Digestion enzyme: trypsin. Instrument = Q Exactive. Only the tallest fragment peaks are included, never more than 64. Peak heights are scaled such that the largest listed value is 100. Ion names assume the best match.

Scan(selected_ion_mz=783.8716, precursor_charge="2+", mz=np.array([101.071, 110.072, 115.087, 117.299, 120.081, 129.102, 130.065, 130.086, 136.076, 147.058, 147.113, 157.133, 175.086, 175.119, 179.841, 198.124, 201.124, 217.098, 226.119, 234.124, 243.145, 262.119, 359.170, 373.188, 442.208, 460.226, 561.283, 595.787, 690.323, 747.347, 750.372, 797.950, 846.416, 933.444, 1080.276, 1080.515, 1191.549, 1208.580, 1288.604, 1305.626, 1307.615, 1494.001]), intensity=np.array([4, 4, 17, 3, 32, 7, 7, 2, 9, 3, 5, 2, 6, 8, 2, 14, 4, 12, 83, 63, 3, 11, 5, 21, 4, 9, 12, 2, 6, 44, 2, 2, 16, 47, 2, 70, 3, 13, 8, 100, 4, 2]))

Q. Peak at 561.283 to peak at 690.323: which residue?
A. Measured gap 129.040 versus residue mass 129.043: a match to glutamate (E).

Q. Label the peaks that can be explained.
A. 175.12: y1, 561.28: y5, 690.32: y6, 747.35: y7, 846.42: y8, 933.44: y9, 1080.52: y10, 1208.58: y11, 1305.63: y12, 262.12: b2, 359.17: b3, 1191.55: y11-NH3, 595.79: y11-H2O++, 1288.60: y12-NH3, 234.12: a2, 198.12: int(PQ-CO), 226.12: int(PQ), 373.19: int(FPQ), 101.07: Imm-Q, 120.08: Imm-F

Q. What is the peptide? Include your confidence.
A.
  NFPQFSVGETGPMR	99%

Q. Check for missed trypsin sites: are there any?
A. Zero missed sites.

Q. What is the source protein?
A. Polyribonucleotide nucleotidyltransferase (pnp, P50849), residues 382 to 395.

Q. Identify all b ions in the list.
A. b2 and b3.